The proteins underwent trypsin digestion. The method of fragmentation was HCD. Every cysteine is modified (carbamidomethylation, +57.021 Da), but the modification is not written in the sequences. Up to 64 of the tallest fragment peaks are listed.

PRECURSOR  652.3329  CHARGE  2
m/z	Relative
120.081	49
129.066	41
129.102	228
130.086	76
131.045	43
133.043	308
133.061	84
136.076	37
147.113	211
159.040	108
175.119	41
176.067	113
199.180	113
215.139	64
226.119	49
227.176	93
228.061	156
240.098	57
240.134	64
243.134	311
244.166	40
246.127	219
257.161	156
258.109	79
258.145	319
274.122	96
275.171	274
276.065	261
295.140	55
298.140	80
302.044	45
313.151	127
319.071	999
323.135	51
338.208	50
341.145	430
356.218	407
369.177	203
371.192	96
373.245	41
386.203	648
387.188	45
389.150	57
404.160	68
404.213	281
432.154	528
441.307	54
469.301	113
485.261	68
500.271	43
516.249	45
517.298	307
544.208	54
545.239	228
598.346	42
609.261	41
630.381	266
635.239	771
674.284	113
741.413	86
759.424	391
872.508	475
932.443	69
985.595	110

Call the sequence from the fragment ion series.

Precursor m/z 652.3329, charge 2+, neutral mass 1302.651 Da.

From the C-terminus, the y series, with water plus one proton (19.018) as its origin:
y1 147.113: +128.095 = K
y2 275.171: +128.058 = Q
y3 404.213: +129.042 = E
y4 517.298: +113.085 = L/I
y5 630.381: +113.083 = L/I
y6 759.424: +129.043 = E
y7 872.508: +113.084 = L/I
y8 985.595: +113.087 = L/I
Subtracting the last y ion from MH+: 318.06 = a gap, left open

From the N-terminus, the b series, with one proton (1.007) as its origin:
b1 159.040: +158.033 = D with the terminal +43.01
b2 319.071: +160.031 = C(+57.02)
b3 432.154: +113.083 = L/I
b4 545.239: +113.085 = L/I
b5 674.284: +129.045 = E

So the match is [Carbamyl]-DCLLELIEQK, and its mass works out to 1302.649 Da. Caveat: nothing in these steps tells L from I.

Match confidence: 99%
Fragment matches: 319.071 = b2, 386.203 = y3-H2O, 432.154 = b3, 872.508 = y7, 356.218 = LLE internal, 759.424 = y6, 258.145 = y2-NH3, 243.134 = LE internal, 133.043 = imm(C(cam)), 517.298 = y4, 404.213 = y3, 275.171 = y2, 630.381 = y5, 545.239 = b4, 129.102 = y1-H2O, 246.127 = CL-CO internal, 147.113 = y1, 257.161 = y2-H2O, 199.180 = LL-CO internal, 469.301 = LLEL internal, 674.284 = b5, 985.595 = y8, 159.040 = b1, 274.122 = CL internal, 371.192 = IEQ internal, 227.176 = LL internal, 741.413 = y6-H2O, 258.109 = EQ internal, 130.086 = y1-NH3, 404.160 = a3, 485.261 = ELIE internal, 215.139 = LE-CO internal, 240.098 = EQ-H2O internal, 338.208 = LLE-H2O internal, 516.249 = CLLE internal, 387.188 = y3-NH3, 131.045 = a1, 500.271 = y4-NH3